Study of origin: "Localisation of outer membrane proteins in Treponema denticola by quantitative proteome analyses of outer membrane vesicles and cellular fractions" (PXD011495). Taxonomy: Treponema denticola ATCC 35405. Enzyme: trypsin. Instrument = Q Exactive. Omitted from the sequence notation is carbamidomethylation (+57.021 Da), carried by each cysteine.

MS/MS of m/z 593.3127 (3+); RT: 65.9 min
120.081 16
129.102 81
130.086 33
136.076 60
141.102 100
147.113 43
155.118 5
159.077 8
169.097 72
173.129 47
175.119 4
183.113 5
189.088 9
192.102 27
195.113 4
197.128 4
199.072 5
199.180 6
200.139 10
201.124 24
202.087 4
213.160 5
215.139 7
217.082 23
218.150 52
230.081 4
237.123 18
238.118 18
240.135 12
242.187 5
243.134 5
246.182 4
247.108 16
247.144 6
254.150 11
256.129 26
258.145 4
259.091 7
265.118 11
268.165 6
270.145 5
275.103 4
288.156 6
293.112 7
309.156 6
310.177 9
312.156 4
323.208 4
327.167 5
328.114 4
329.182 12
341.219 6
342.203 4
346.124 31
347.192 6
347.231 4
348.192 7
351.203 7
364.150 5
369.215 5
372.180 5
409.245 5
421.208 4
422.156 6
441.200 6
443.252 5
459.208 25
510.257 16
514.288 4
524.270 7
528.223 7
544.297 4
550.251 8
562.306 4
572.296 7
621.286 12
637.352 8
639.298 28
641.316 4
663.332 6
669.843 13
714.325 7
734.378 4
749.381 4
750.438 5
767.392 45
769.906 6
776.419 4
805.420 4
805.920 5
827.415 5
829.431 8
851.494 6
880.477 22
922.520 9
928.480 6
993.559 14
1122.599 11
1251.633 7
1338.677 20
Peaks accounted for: y1 (147.11) | y2 (218.15) | y3 (347.19) | y4 (510.26) | y5 (639.30) | y6 (767.39) | y7 (880.48) | y8 (993.56) | y9 (1122.60) | y11 (1338.68) | y11(2+) (669.84) | y13(2+) (769.91) | y14(2+) (805.42) | b2 (169.10) | b3 (240.14) | b4 (327.17) | y1-H2O (129.10) | y1-NH3 (130.09) | y2-H2O (200.14) | y2-NH3 (201.12) | y3-H2O (329.18) | y5-H2O (621.29) | y6-H2O (749.38) | b4-H2O (309.16) | a2 (141.10) | int(AS) (159.08) | int(SE-CO) (189.09) | int(SE-H2O) (199.07) | int(EL-CO) (215.14) | int(SE) (217.08) | int(PAS-H2O) (238.12) | int(IK) (242.19) | int(EL) (243.13) | int(PAS) (256.13) | int(KE) (258.15) | int(EE) (259.09) | int(SIS-H2O) (270.15) | int(EY-H2O) (275.10) | int(SIS) (288.16) | int(EY) (293.11) | int(SEE-H2O) (328.11) | int(SEE) (346.12) | int(YEA) (364.15) | int(PASI) (369.22) | int(KEY) (421.21) | int(EYE) (422.16) | int(ISEE) (459.21) | int(KEYE) (550.25) | Imm-Y (136.08) | y14(2+) 13C (805.92)
Possible sequences:
* APASISEELIKEYEAK, 0.99
Modifications: none
Error: +1.0 ppm
Explained intensity: 71%
Bonds covered: 13 of 15
Measured neutral mass: 1776.916 Da
Order not fixed by the main ion series: A1-P2, S6-E7
Likely co-fragmented peptide: YTATLLDVYK (2+), giving b2 (265.12) | y2 (310.18) | y3 (409.25) | y4 (524.27) | y5 (637.35) | y6 (750.44) | y8 (922.52)